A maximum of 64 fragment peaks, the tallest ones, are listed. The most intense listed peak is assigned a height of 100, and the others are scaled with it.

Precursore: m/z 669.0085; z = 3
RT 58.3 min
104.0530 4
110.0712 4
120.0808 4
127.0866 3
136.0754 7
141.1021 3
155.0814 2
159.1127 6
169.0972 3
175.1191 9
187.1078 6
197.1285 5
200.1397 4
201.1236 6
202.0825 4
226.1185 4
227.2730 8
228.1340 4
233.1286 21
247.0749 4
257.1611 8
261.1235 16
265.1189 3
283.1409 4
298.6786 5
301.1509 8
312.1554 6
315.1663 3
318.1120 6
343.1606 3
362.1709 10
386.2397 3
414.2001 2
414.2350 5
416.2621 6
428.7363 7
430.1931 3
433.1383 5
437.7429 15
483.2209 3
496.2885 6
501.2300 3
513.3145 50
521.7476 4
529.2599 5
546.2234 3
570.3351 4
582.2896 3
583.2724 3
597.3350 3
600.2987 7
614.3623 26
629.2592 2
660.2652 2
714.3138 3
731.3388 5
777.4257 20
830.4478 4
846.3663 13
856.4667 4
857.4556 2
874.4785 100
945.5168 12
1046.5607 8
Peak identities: 175.1191 [y1], 416.2621 [y4], 513.3145 [y5], 257.1611 [y5^2], 614.3623 [y6], 777.4257 [y7], 874.4785 [y8], 437.7429 [y8^2], 945.5168 [y9], 1046.5607 [y10], 187.1078 [b2], 301.1509 [b3], 414.2350 [b4], 529.2599 [b5], 600.2987 [b6], 731.3388 [b7], 846.3663 [b8], 496.2885 [y5-NH3], 597.3350 [y6-NH3], 298.6786 [y6-H2O^2], 856.4667 [y8-H2O], 857.4556 [y8-NH3], 428.7363 [y8-H2O^2], 169.0972 [b2-H2O], 283.1409 [b3-H2O], 582.2896 [b6-H2O], 583.2724 [b6-NH3], 714.3138 [b7-NH3], 159.1127 [a2], 386.2397 [a4], 127.0866 [int(PG-CO)], 155.0814 [int(PG)], 200.1397 [int(NL-CO)], 202.0825 [int(SN)], 226.1185 [int(PGA)], 228.1340 [int(NL)], 233.1286 [int(PY-CO)], 247.0749 [int(MD)], 261.1235 [int(PY)], 265.1189 [int(YT)], 315.1663 [int(SNL)], 318.1120 [int(DAM)], 343.1606 [int(NLD)], 362.1709 [int(PYT)], 414.2001 [int(NLDA)], 430.1931 [int(SNLD)], 433.1383 [int(DAMD)], 104.0530 [imm(M)], 136.0754 [imm(Y)]
Best match: VSNLDAMDITAPYTPGALR 99%
Mods: none
Error: +2.5 ppm
Share of listed intensity explained: 88%
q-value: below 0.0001
Precursor neutral mass: 2004.004 Da
Residues the ladder does not order: V1-S2, G16-L18

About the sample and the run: Protein digestion was performed with trypsin. Fragment ions were generated by HCD.